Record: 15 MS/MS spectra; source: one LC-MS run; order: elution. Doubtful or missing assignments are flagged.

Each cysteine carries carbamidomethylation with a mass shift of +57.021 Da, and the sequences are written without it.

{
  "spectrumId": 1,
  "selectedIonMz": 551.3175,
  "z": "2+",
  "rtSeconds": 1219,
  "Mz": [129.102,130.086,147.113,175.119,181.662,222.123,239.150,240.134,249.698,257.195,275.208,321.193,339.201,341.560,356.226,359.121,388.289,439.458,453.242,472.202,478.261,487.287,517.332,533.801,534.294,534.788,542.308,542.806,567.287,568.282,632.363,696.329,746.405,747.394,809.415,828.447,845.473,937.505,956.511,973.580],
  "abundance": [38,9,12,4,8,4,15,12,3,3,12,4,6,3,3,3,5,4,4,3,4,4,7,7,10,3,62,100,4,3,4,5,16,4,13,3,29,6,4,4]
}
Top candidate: QKVNDELKK (confidence 99%)
Mods: none
Precursor mass error: +1.3 ppm
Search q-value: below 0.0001
Taxon: Mycobacterium tuberculosis
Ion assignments:
* 147.113 = y1
* 275.208 = y2
* 388.289 = y3
* 517.332 = y4
* 632.363 = y5
* 746.405 = y6
* 845.473 = y7
* 973.580 = y8
* 487.287 = y8^2
* 356.226 = b3
* 478.261 = b8^2
* 129.102 = y1-H2O
* 130.086 = y1-NH3
* 257.195 = y2-H2O
* 828.447 = y7-NH3
* 239.150 = b2-H2O
* 240.134 = b2-NH3
* 339.201 = b3-NH3
* 453.242 = b4-NH3
* 567.287 = b5-H2O
* 568.282 = b5-NH3
* 696.329 = b6-H2O
* 809.415 = b7-H2O
* 937.505 = b8-H2O
* 542.308 = precursor-H2O^2
* 542.806 = precursor-NH3^2
* 359.121 = internal NDE
* 472.202 = internal NDEL

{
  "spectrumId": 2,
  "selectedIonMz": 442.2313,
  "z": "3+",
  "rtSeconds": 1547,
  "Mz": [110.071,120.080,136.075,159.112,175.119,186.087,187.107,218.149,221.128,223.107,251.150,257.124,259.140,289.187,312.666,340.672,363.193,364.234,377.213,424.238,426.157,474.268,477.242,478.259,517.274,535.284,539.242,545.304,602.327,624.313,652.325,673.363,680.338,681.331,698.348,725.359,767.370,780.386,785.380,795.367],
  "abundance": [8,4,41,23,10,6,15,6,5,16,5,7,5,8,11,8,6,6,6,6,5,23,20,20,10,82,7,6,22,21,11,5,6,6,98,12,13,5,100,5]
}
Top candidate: IIHCGAAGAGQAAK (confidence 90%)
Mods: only the fixed ones
Precursor mass error: +0.2 ppm
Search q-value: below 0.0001
Taxon: Mycobacterium tuberculosis
Ion assignments:
* 218.149 = y2
* 289.187 = y3
* 474.268 = y5
* 545.304 = y6
* 602.327 = y7
* 673.363 = y8
* 364.234 = b3
* 652.325 = b6
* 780.386 = b8
* 110.071 = immonium H
Probably mixed in: VSYGTTTR (2+, m/z 442.73): y1 175.119, b2 187.107, y3 377.213, y4 478.259, y5 535.284, y6 698.348, y7 785.380

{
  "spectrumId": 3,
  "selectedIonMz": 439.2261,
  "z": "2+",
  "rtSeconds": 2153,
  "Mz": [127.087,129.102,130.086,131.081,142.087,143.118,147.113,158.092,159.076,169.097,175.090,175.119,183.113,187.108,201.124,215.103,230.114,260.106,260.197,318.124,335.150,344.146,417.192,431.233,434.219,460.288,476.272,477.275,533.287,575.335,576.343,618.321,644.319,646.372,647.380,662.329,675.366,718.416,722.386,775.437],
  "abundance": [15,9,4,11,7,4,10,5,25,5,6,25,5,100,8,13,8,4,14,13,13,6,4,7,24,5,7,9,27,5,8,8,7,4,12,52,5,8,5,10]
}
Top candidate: AMALGEASK (confidence 90%)
Mods: none
Precursor mass error: +0.2 ppm
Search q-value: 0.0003
Taxon: Mycobacterium tuberculosis
Ion assignments:
* 147.113 = y1
* 434.219 = y4
* 675.366 = y7
* 644.319 = b7
* 129.102 = y1-H2O
* 130.086 = y1-NH3
* 417.192 = y4-NH3
* 175.090 = a2

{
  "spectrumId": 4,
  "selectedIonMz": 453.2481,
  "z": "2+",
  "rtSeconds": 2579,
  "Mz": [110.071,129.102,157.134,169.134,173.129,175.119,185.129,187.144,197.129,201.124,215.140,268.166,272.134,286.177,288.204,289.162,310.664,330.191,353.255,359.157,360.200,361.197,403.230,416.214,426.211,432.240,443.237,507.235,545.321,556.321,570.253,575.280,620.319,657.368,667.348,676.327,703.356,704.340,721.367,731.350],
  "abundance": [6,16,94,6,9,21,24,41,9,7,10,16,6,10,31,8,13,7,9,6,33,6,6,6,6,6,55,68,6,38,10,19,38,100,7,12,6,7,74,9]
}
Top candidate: ALTLM(ox)ANR (confidence 99%)
Mods: oxidation on M5
Precursor mass error: +1.8 ppm
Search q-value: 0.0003
Taxon: Mycobacterium tuberculosis
Ion assignments:
* 175.119 = y1
* 289.162 = y2
* 360.200 = y3
* 507.235 = y4
* 620.319 = y5
* 310.664 = y5^2
* 721.367 = y6
* 185.129 = b2
* 286.177 = b3
* 272.134 = y2-NH3
* 443.237 = y4-CH4SO
* 556.321 = y5-CH4SO
* 657.368 = y6-CH4SO
* 703.356 = y6-H2O
* 704.340 = y6-NH3
* 268.166 = b3-H2O
* 157.134 = a2
* 187.144 = internal LT-CO
* 197.129 = internal LT-H2O
* 215.140 = internal LT
Probably mixed in: DKDPNLTGDDIR (3+, m/z 453.56): y2 288.204, b3 359.157, y3 403.230, b5 570.253, y5 575.280, y6 676.327

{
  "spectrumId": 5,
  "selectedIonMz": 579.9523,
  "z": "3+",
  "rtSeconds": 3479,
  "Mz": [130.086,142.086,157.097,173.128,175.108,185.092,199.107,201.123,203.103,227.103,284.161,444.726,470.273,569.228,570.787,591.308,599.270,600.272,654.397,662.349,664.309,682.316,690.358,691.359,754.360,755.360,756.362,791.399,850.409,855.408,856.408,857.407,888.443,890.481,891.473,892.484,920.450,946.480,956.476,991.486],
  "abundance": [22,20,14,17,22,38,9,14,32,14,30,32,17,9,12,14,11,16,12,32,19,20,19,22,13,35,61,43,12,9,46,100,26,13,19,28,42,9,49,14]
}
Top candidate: SEHQSLPAPEASTEVR (confidence 90%)
Mods: none
Precursor mass error: +1.2 ppm
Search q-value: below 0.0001
Taxon: Mycobacterium tuberculosis
Ion assignments:
* 591.308 = y5
* 662.349 = y6
* 791.399 = y7
* 888.443 = y8
* 444.726 = y8^2
* 569.228 = b5
* 682.316 = b6
* 850.409 = b8
* 664.309 = b6-H2O

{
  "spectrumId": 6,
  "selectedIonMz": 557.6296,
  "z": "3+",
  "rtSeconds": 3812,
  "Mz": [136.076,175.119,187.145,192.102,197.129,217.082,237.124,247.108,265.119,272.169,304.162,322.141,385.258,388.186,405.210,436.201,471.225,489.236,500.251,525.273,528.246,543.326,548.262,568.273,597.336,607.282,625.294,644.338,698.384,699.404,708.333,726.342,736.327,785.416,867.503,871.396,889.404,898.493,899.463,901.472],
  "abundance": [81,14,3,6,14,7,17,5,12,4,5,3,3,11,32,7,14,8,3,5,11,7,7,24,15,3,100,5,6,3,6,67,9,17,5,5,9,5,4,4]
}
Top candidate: TDTVTSGAAPAGVPGTLR (confidence 90%)
Mods: none
Precursor mass error: +2.1 ppm
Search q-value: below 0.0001
Taxon: Mycobacterium tuberculosis
Ion assignments:
* 175.119 = y1
* 543.326 = y5
* 272.169 = y5^2
* 867.503 = y9
* 785.416 = y17^2
* 217.082 = b2

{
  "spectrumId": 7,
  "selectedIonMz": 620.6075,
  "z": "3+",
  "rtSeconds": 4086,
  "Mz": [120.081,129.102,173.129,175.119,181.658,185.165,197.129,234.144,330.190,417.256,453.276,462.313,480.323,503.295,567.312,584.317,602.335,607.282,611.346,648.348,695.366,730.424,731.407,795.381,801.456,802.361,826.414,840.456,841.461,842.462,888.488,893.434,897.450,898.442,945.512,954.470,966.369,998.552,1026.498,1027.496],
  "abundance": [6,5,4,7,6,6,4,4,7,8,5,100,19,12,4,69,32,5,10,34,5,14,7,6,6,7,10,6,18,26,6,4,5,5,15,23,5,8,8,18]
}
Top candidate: FCGAEGTENVM(ox)PASAFR (confidence 90%)
Mods: oxidation on M11
Precursor mass error: +1.5 ppm
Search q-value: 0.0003
Taxon: Mycobacterium tuberculosis
Ion assignments:
* 175.119 = y1
* 648.348 = y6
* 795.381 = y7
* 966.369 = b9
* 120.081 = immonium F
Probably mixed in: VSSIENGDIGSAQVNTLR (3+, m/z 620.65): y4 503.295, y6 730.424, y7 801.456, b8 802.361, y8 888.488, y9 945.512

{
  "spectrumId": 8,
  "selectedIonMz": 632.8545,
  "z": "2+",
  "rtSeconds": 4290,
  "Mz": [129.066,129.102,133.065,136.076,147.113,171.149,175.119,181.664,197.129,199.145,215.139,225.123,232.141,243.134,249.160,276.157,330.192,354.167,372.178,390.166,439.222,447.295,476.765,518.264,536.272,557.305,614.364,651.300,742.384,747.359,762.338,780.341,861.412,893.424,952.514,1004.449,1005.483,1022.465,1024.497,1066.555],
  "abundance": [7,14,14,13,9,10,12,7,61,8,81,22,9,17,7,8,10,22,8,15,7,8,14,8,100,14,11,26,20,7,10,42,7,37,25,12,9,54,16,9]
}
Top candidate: VVNPLGQPIDGR (confidence 99%)
Mods: none
Precursor mass error: +0.7 ppm
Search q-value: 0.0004
Taxon: Mycobacterium tuberculosis
Ion assignments:
* 175.119 = y1
* 232.141 = y2
* 557.305 = y5
* 742.384 = y7
* 952.514 = y9
* 476.765 = y9^2
* 199.145 = b2
* 171.149 = a2
Probably mixed in: EIELEDPYEK (2+, m/z 632.80): y1 147.113, b2 243.134, y2 276.157, b3 372.178, y3 439.222, y4 536.272, y5 651.300, y6 780.341, y7 893.424, y8 1022.465

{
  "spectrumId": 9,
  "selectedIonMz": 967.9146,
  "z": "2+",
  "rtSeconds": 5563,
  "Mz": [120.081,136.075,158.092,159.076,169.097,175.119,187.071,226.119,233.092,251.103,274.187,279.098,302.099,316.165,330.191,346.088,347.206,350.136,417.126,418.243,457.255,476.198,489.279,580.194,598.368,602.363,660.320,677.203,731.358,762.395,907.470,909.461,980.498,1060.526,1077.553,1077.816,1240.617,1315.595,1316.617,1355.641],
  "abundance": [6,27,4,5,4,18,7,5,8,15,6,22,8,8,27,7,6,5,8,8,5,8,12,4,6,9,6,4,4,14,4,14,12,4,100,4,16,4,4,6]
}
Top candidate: YDADDDYPAFCIAAATR (confidence 99%)
Mods: only the fixed ones
Precursor mass error: -0.3 ppm
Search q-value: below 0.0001
Taxon: Mycobacterium tuberculosis
Ion assignments:
* 175.119 = y1
* 347.206 = y3
* 418.243 = y4
* 489.279 = y5
* 602.363 = y6
* 762.395 = y7
* 909.461 = y8
* 980.498 = y9
* 1077.553 = y10
* 1240.617 = y11
* 1355.641 = y12
* 279.098 = b2
* 350.136 = b3
* 580.194 = b5
* 158.092 = y1-NH3
* 1060.526 = y10-NH3
* 677.203 = b6-H2O
* 251.103 = a2
* 159.076 = internal DA-CO
* 169.097 = internal PA
* 187.071 = internal DA
* 302.099 = internal DAD
* 316.165 = internal PAF
* 346.088 = internal DDD
* 417.126 = internal DADD
* 476.198 = internal PAFC
* 660.320 = internal PAFCIA
* 120.081 = immonium F
* 136.075 = immonium Y

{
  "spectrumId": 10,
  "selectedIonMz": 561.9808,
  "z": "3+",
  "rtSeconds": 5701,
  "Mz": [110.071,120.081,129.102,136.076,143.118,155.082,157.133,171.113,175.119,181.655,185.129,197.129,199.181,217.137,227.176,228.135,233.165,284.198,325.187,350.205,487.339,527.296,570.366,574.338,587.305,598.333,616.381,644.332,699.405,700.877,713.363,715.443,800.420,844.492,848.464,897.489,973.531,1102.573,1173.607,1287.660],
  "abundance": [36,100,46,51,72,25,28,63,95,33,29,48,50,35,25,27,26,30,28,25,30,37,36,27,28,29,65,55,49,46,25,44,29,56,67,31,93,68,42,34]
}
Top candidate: VALLNAEEEVELAKR (confidence 99%)
Mods: none
Precursor mass error: +0.2 ppm
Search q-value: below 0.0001
Taxon: Mycobacterium tuberculosis
Ion assignments:
* 175.119 = y1
* 487.339 = y4
* 616.381 = y5
* 715.443 = y6
* 844.492 = y7
* 973.531 = y8
* 1102.573 = y9
* 1173.607 = y10
* 587.305 = y10^2
* 1287.660 = y11
* 644.332 = y11^2
* 700.877 = y12^2
* 171.113 = b2
* 284.198 = b3
* 143.118 = a2
* 157.133 = internal AL-CO
* 185.129 = internal AL
* 199.181 = internal LL-CO
* 227.176 = internal LL
* 228.135 = internal LN

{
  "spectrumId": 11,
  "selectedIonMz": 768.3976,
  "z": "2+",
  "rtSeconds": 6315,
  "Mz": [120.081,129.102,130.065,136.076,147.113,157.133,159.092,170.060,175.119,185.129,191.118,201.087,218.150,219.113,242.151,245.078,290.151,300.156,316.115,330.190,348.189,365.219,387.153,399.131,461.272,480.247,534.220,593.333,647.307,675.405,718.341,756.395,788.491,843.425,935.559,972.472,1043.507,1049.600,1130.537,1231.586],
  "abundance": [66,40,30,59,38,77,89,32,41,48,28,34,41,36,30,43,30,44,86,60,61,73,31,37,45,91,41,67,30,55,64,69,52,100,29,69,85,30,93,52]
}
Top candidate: WGGDANFITIIGGSK (confidence 99%)
Mods: none
Precursor mass error: +1.7 ppm
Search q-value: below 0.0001
Taxon: Mycobacterium tuberculosis
Ion assignments:
* 147.113 = y1
* 348.189 = y4
* 461.272 = y5
* 675.405 = y7
* 788.491 = y8
* 935.559 = y9
* 1049.600 = y10
* 129.102 = y1-H2O
* 120.081 = immonium F
* 159.092 = immonium W
Probably mixed in: LADEAFALGGQTSAESYLDFAK (3+, m/z 768.71): b2 185.129, y2 218.150, b3 300.156, y3 365.219, y4 480.247, y5 593.333, b6 647.307, b7 718.341, y6 756.395, y7 843.425, y8 972.472, y9 1043.507, y10 1130.537, y11 1231.586

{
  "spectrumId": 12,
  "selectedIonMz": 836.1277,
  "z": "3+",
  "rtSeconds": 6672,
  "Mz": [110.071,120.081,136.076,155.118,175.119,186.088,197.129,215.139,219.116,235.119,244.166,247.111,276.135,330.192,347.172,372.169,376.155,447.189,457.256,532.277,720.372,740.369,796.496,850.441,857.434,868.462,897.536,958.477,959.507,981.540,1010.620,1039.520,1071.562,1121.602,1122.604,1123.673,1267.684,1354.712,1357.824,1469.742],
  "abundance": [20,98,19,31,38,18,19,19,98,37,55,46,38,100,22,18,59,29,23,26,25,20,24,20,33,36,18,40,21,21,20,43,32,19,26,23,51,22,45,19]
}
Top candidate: M(ox)VELTPYEGIPHLITPIITQPK (confidence 90%)
Mods: oxidation on M1
Precursor mass error: +2.4 ppm
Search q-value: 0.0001
Taxon: Mycobacterium tuberculosis
Ion assignments:
* 244.166 = y2
* 796.496 = y7
* 897.536 = y8
* 1010.620 = y9
* 1357.824 = y12
* 247.111 = b2
* 376.155 = b3
* 219.116 = a2
* 447.189 = internal PYEG
* 110.071 = immonium H
* 136.076 = immonium Y
Probably mixed in: GAFAFEGQMVDSPVLTHAETMLR (3+, m/z 836.41): y1 175.119, b3 276.135, b4 347.172, y6 720.372, y7 857.434, y8 958.477, y9 1071.562, y11 1267.684, y12 1354.712, y13 1469.742

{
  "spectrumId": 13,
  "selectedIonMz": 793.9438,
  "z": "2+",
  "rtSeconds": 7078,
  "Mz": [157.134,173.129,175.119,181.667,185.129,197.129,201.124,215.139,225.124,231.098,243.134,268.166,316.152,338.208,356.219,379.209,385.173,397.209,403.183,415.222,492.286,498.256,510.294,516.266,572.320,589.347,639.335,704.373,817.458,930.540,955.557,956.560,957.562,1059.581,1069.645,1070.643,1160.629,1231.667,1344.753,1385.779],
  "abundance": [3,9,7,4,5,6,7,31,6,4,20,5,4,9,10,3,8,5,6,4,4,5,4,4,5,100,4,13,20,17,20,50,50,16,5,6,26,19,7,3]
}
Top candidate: EILATEILDPLGFR (confidence 99%)
Mods: none
Precursor mass error: +0.9 ppm
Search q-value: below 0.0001
Taxon: Mycobacterium tuberculosis
Ion assignments:
* 175.119 = y1
* 379.209 = y3
* 589.347 = y5
* 704.373 = y6
* 817.458 = y7
* 930.540 = y8
* 1059.581 = y9
* 1160.629 = y10
* 1231.667 = y11
* 1344.753 = y12
* 243.134 = b2
* 356.219 = b3
* 572.320 = y5-NH3
* 225.124 = b2-H2O
* 338.208 = b3-H2O
* 510.294 = b5-H2O
* 639.335 = b6-H2O
* 215.139 = a2
* 157.134 = internal LA-CO
* 185.129 = internal LA
* 231.098 = internal TE
* 268.166 = internal PLG
* 415.222 = internal LATE

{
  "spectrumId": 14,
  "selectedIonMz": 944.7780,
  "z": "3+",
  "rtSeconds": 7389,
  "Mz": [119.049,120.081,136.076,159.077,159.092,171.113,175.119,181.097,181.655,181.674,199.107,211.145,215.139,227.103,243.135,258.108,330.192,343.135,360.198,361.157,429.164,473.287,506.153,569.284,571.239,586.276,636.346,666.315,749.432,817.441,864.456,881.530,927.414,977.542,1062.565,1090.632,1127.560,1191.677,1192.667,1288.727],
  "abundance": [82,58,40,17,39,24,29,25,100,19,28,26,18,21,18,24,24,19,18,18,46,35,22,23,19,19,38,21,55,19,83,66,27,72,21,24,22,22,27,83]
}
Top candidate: SSWYGDCLPESDFPTLIDLYLQGR (confidence 90%)
Mods: only the fixed ones
Precursor mass error: +0.3 ppm
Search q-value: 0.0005
Taxon: Mycobacterium tuberculosis
Ion assignments:
* 175.119 = y1
* 360.198 = y3
* 473.287 = y4
* 636.346 = y5
* 749.432 = y6
* 864.456 = y7
* 977.542 = y8
* 1090.632 = y9
* 1191.677 = y10
* 1288.727 = y11
* 361.157 = b3
* 343.135 = b3-H2O
* 171.113 = internal PT-CO
* 181.097 = internal PT-H2O
* 199.107 = internal PT
* 211.145 = internal LP
* 215.139 = internal TL
* 227.103 = internal PE
* 429.164 = internal PESD
* 120.081 = immonium F
* 136.076 = immonium Y
* 159.092 = immonium W

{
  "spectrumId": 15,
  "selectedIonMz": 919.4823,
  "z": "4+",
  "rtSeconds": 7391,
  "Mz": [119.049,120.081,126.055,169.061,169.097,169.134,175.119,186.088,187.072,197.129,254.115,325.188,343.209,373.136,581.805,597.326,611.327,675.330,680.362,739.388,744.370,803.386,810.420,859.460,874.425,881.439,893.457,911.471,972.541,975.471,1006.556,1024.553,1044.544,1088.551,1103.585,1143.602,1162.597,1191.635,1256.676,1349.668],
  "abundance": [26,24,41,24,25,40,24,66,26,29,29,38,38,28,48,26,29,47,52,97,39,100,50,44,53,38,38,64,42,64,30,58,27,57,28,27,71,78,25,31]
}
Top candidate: (ac)-TQPVQTIDVLLAEHAELELALADPALHSNPAEAR (confidence 60%)
Ion assignments:
* 175.119 = y1
* 744.370 = y7
* 881.439 = y8
* 1162.597 = y11
* 581.805 = y11^2
* 1044.544 = y20^2
* 810.420 = b7
* 254.115 = b2-H2O
Probably mixed in: ANVPASLVEYVIMGQVLTAGAGQM(ox)PAR (3+, m/z 920.48): b2 186.088, y3 343.209, y6 675.330, y8 803.386, y9 874.425, y10 975.471, y11 1088.551, b11 1143.602

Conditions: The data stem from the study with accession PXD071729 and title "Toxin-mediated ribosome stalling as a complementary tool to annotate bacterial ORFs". organism=Mycobacterium tuberculosis H37Rv. Proteolysis: trypsin. For these measurements the instrument was Orbitrap Eclipse.